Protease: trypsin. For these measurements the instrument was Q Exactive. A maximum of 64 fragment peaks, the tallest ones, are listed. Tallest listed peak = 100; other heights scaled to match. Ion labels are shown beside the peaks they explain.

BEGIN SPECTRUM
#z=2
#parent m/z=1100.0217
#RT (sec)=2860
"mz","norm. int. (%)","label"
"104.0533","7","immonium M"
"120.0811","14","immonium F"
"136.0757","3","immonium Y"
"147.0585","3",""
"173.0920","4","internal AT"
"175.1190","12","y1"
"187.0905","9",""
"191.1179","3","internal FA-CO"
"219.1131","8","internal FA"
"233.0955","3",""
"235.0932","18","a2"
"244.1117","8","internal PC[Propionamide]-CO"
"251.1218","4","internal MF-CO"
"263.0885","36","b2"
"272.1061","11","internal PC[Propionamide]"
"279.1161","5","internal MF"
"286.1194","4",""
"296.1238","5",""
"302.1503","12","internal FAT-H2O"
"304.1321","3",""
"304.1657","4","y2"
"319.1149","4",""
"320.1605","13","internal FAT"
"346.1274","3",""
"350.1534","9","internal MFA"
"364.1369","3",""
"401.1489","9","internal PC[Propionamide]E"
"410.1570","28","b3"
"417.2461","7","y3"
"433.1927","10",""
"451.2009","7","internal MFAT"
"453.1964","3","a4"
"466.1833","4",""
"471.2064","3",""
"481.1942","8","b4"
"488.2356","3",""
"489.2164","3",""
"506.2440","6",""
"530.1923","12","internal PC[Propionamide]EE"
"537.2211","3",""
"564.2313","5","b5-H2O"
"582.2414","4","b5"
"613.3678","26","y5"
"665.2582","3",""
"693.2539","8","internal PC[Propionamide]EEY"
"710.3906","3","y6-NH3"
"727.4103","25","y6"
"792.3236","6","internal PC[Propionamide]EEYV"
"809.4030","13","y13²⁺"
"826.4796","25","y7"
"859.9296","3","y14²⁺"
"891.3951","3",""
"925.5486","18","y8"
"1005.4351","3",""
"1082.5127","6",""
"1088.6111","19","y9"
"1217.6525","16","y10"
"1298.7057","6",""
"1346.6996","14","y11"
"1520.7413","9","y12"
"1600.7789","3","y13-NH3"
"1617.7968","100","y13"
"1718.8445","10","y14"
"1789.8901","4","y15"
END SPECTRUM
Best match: MMFATPC[Propionamide]EEYVVNPVLER
Confidence in the match: firm
Alternatives: nothing close
Mods: propionamide on C7 | Calculated mass: 2198.0210 Da | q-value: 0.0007 | Measured neutral mass: 2198.029 Da | Stretches of unproven order: P14-V15